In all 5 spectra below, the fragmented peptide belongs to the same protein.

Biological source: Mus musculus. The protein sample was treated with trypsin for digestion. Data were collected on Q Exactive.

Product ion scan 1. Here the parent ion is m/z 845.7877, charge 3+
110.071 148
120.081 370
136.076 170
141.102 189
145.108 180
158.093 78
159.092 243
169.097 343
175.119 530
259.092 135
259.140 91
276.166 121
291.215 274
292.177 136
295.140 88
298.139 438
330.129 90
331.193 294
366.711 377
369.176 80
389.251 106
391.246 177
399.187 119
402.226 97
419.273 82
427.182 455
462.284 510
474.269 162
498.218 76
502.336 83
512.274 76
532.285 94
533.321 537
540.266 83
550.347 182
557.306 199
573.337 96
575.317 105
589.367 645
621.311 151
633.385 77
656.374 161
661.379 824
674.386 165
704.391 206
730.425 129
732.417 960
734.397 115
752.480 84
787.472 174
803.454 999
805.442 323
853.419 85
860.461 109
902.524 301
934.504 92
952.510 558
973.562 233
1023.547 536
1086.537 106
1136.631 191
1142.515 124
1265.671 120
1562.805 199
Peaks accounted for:
175.119 → y1 +R
276.166 → y2 +T
389.251 → y3 +I
502.336 → y4 +L
589.367 → y5 +S
704.391 → y6 +D
805.442 → y7 +T
952.510 → y8 +F
1023.547 → y9 +A
512.274 → y9++
1136.631 → y10 +L
1265.671 → y11 +E
1562.805 → y14 +PAE
292.177 → b1 +(itraq4)-F
391.246 → b2 +V
462.284 → b3 +A
533.321 → b4 +A
661.379 → b5 +Q
732.417 → b6 +A
803.454 → b7 +A
902.524 → b8 +V
973.562 → b9 +A
158.093 → y1-NH3
259.140 → y2-NH3
934.504 → y8-H2O
633.385 → a5
141.102 → AP-CO internal
169.097 → AP internal
259.092 → EE internal
298.139 → PAE internal
330.129 → AEE internal
369.176 → APAE internal
427.182 → PAEE internal
540.266 → PAEEL internal
120.081 → Imm-F
145.108 → tag ion
Best hit: (itraq4)-FVAAQAAVAPAEELAFTDSLITR (confidence 0.99)

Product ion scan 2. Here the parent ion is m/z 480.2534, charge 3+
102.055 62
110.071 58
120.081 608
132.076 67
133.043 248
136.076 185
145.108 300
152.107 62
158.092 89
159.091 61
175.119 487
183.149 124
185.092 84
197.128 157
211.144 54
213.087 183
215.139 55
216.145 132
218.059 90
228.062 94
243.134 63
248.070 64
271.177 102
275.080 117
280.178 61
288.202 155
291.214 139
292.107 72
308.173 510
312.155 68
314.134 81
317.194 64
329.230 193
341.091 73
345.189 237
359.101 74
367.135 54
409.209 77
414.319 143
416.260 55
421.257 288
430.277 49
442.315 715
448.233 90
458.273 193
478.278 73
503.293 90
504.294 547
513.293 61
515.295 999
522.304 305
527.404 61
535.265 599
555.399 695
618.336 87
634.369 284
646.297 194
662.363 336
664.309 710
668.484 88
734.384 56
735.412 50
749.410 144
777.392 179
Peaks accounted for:
175.119 → y1 +R
288.202 → y2 +L
448.233 → y3 +C(cam)
535.265 → y4 +S
664.309 → y5 +E
777.392 → y6 +L
216.145 → b1 +(itraq4)-A
345.189 → b2 +E
458.273 → b3 +L
515.295 → b4 +G
662.363 → b5 +F
158.092 → y1-NH3
271.177 → y2-NH3
646.297 → y5-H2O
317.194 → a2
430.277 → a3
634.369 → a5
215.139 → EL-CO internal
243.134 → EL internal
248.070 → SC(cam) internal
102.055 → Imm-E
120.081 → Imm-F
133.043 → Imm-C(cam)
145.108 → tag ion
Best hit: (itraq4)-AELGFLESC(cam)LR (confidence 0.99)

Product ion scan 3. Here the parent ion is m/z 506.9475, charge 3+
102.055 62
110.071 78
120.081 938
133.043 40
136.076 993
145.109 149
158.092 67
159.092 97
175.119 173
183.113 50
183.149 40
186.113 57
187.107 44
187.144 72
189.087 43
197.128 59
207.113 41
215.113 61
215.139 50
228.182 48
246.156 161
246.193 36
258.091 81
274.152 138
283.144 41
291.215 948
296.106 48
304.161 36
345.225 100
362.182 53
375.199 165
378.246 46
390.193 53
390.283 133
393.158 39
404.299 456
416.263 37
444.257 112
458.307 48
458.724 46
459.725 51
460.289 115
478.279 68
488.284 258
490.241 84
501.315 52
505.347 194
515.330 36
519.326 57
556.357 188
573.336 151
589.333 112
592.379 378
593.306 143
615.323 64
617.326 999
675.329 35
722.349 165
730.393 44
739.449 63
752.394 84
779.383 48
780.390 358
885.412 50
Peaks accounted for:
291.215 → y1 +K(itraq4)
404.299 → y2 +L
505.347 → y3 +T
592.379 → y4 +S
739.449 → y5 +F
274.152 → b1 +(itraq4)-E
375.199 → b2 +T
488.284 → b3 +L
617.326 → b4 +E
780.390 → b5 +Y
246.156 → a1
460.289 → a3
589.333 → a4
752.394 → a5
187.144 → TL-CO internal
189.087 → ST internal
197.128 → TL-H2O internal
215.139 → TL internal
102.055 → Imm-E
120.081 → Imm-F
136.076 → Imm-Y
145.109 → tag ion
Best hit: (itraq4)-ETLEYFSTLK(itraq4) (confidence 0.99)

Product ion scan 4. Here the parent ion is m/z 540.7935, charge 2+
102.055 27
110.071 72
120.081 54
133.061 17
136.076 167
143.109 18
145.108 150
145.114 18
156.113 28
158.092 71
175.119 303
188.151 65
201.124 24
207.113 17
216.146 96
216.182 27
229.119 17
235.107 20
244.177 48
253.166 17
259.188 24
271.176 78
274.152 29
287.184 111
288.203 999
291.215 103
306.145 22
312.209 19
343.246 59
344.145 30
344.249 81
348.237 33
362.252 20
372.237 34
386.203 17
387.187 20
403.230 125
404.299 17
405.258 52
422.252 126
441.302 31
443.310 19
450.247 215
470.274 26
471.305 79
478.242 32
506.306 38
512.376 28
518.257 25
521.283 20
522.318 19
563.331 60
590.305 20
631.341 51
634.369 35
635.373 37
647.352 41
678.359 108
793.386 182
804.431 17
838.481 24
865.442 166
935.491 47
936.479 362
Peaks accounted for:
175.119 → y1 +R
288.203 → y2 +L
403.230 → y3 +D
518.257 → y4 +D
631.341 → y5 +L
865.442 → y7 +AY
216.146 → b1 +(itraq4)-A
287.184 → b2 +A
450.247 → b3 +Y
563.331 → b4 +L
678.359 → b5 +D
793.386 → b6 +D
158.092 → y1-NH3
271.176 → y2-NH3
386.203 → y3-NH3
188.151 → a1
259.188 → a2
422.252 → a3
201.124 → LD-CO internal
207.113 → AY-CO internal
229.119 → LD internal
235.107 → AY internal
344.145 → LDD internal
136.076 → Imm-Y
145.108 → tag ion
Best hit: (itraq4)-AAYLDDLR (confidence 0.99)

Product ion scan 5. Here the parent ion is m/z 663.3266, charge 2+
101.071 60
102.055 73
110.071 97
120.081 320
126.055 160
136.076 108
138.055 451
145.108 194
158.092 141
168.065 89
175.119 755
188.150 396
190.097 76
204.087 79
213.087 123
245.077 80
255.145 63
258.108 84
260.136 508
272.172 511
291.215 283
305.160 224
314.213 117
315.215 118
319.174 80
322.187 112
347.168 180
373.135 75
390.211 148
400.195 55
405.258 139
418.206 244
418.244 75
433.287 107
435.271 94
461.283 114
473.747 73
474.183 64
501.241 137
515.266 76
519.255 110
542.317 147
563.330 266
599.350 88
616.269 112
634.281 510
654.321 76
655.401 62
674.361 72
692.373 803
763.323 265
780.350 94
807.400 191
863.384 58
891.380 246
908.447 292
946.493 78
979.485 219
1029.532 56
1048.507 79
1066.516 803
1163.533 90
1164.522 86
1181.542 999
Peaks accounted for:
175.119 → y1 +R
322.187 → y2 +F
435.271 → y3 +L
563.330 → y4 +Q
692.373 → y5 +E
807.400 → y6 +D
908.447 → y7 +T
979.485 → y8 +A
1066.516 → y9 +S
260.136 → b1 +(itraq4)-D
347.168 → b2 +S
418.206 → b3 +A
519.255 → b4 +T
634.281 → b5 +D
763.323 → b6 +E
891.380 → b7 +Q
158.092 → y1-NH3
305.160 → y2-NH3
418.244 → y3-NH3
674.361 → y5-H2O
1048.507 → y9-H2O
400.195 → b3-H2O
501.241 → b4-H2O
616.269 → b5-H2O
319.174 → a2
390.211 → a3
863.384 → a7
654.321 → precursor-H2O++
245.077 → DE internal
258.108 → EQ internal
373.135 → DEQ internal
474.183 → TDEQ internal
101.071 → Imm-Q
102.055 → Imm-E
120.081 → Imm-F
145.108 → tag ion
Best hit: (itraq4)-DSATDEQLFR (confidence 0.99)

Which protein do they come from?
Geranylgeranyl transferase type-2 subunit alpha (Rabggta, Q9JHK4).

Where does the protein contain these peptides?
AELGFLESCLR (91-101), FVAAQAAVAPAEELAFTDSLITR (151-173), DSATDEQLFR (344-353), ETLEYFSTLK (403-412), AAYLDDLR (419-426).

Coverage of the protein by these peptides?
The sequence coverage is 62 of 567 residues, equal to 11%.